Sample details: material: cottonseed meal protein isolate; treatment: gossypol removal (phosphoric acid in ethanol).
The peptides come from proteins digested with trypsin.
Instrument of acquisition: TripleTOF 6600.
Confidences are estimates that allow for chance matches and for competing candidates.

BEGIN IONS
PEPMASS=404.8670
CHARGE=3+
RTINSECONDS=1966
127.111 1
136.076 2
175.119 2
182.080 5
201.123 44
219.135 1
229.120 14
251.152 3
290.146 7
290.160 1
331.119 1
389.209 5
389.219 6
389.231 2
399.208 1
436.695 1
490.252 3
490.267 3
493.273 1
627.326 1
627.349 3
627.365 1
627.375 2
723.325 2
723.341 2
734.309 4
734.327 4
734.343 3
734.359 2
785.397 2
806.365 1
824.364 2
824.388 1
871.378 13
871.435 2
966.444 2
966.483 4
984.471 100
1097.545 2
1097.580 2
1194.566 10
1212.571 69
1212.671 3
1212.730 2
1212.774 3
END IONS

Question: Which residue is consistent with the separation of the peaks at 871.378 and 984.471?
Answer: Observed difference: 113.093. Matching residue: leucine or isoleucine (L/I). Residue mass: 113.084.

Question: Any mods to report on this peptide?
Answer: None to report.

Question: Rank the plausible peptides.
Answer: DLIHDETVDR
Certainty: 99%

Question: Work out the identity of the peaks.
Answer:
mz,ion
984.47,y_8
201.12,a_2
229.12,b_2
871.38,y_7
290.15,y_2
389.22,y_3
734.33,y_6
966.48,y_8-H2O
251.15,int. IH
490.27,y_4
175.12,y_1
723.33,b_6
1097.55,y_9
824.39,b_7
806.37,b_7-H2O

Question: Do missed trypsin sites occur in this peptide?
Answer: There are none.

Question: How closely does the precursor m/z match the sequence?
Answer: The expected m/z is 404.8667, making the error +0.8 ppm.